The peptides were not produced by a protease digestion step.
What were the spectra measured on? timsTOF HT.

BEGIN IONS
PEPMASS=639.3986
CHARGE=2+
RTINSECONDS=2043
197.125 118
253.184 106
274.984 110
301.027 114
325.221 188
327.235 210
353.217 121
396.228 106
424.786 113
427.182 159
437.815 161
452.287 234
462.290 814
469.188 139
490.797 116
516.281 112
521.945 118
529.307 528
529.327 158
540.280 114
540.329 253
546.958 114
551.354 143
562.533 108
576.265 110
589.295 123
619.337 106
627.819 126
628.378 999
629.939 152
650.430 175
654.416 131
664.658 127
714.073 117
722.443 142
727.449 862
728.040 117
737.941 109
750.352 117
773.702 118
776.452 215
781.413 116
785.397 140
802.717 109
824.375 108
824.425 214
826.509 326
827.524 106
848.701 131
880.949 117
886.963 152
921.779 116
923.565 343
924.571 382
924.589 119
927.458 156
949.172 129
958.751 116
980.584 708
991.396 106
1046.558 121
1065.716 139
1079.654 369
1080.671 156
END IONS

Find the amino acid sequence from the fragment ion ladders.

Precursor neutral mass is 1276.783 Da (m/z 639.3986, charge state 2+).

y series | from C-terminus | start H2O + H+ (19.018):
y ion 529.307: +510.289 = a gap, not read here
y ion 628.378: +99.071 = V
y ion 727.449: +99.071 = V
y ion 826.509: +99.060 = V
y ion 923.565: +97.056 = P
y ion 980.584: +57.019 = G
y ion 1079.654: +99.070 = V
From the last y ion to the intact peptide (MH+): 198.14 = maybe V + V

b ladder as read from the N-terminus, with a proton (1.007) as the base:
b ion 452.287: +451.280 = a gap, not read here
b ion 551.354: +99.067 = V
b ion 650.430: +99.076 = V

From these steps alone: (198.14 Da)VGPVVV(510.289 Da).

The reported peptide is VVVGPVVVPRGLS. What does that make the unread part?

198.14 = VV (calculated 198.137)
510.289 = PRGLS (calculated 510.291)
Whole peptide: calculated 1276.787 Da, measured 1276.783.

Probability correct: 99%
Explained peaks: 353.217 VVGP internal | 452.287 b5 | 462.290 y9++ | 490.797 y10++ | 529.307 y5 | 540.329 y11++ | 551.354 b6 | 628.378 y6 | 650.430 b7 | 727.449 y7 | 826.509 y8 | 923.565 y9 | 924.571 y9 13C | 980.584 y10 | 1079.654 y11